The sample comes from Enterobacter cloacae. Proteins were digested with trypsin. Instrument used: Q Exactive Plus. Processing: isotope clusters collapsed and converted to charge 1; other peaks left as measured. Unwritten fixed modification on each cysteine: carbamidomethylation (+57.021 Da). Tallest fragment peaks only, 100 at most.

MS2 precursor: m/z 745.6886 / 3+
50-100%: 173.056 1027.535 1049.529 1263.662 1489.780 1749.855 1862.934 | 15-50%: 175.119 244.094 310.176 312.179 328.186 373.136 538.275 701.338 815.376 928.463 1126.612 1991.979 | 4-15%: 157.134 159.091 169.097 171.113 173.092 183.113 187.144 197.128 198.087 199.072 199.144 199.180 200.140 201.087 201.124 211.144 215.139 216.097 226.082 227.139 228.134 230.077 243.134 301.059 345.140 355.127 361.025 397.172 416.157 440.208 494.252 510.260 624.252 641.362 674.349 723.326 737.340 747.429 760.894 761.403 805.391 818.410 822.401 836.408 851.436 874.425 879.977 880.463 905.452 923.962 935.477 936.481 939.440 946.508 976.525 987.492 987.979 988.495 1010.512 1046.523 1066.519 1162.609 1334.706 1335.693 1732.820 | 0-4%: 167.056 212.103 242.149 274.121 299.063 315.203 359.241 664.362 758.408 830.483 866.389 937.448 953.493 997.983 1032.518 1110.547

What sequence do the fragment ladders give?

Precursor m/z 745.6886 at 3+ works out to 2234.044 Da neutral mass.

From a start of water plus a proton (19.018), the y ions read from the C-terminal end:
y1 175.119: +156.101 = R
y2 312.179: +137.060 = H
y4 538.275: +226.096 = possibly E + P (order not shown)
y5 701.338: +163.063 = Y
y6 815.376: +114.038 = N
y7 928.463: +113.087 = L/I
y8 1027.535: +99.072 = V
y9 1126.612: +99.077 = V
y10 1263.662: +137.050 = H
y11 1334.706: +71.044 = A
y(n) 1749.855: +415.149 = an unresolved gap
y(n) 1862.934: +113.079 = L/I
y(n) 1991.979: +129.045 = E
From: last y ion; to: whole peptide (MH+); difference: 243.07 = possibly D + Q, or E + N (order not shown)

The b series is read from the N-terminus and starts from a proton (1.007):
b2 173.056: +172.049 = possibly D + G (order not shown)
b3 244.094: +71.038 = A
b4 373.136: +129.042 = E

These steps get as far as [172.049 Da]AEL[415.149 Da]AHVVLNY[226.096 Da]HR, leaving the gaps open. I and L are not distinguished.

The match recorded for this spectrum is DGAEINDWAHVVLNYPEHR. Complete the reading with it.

172.049 = DG (calculated 172.048)
415.149 = NDW (calculated 415.149)
226.096 = PE (calculated 226.095)
Calculated mass 2234.050 Da; observed 2234.044 Da.

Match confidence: 99%
Peaks accounted for: imm(W) 159.091, b2 173.056, internal AE-CO 173.092, y1 175.119, internal VV 199.144, internal IN-CO 200.140, internal AE 201.087, internal EI-CO 215.139, a3 216.097, b3-H2O 226.082, internal IN 228.134, internal ND 230.077, internal EI 243.134, b3 244.094, y2 312.179, a4 345.140, b4-H2O 355.127, b4 373.136, internal NDW 416.157, internal WAHV 494.252, y4 538.275, y5 701.338, y12^2+ 760.894, y6 815.376, y13^2+ 818.410, y7 928.463, y16-H2O^2+ 987.492, y16-NH3^2+ 987.979, y8-NH3 1010.512, y8 1027.535, y9 1126.612, y10 1263.662, y11 1334.706, y14-NH3 1732.820, y14 1749.855, y15 1862.934, y16 1991.979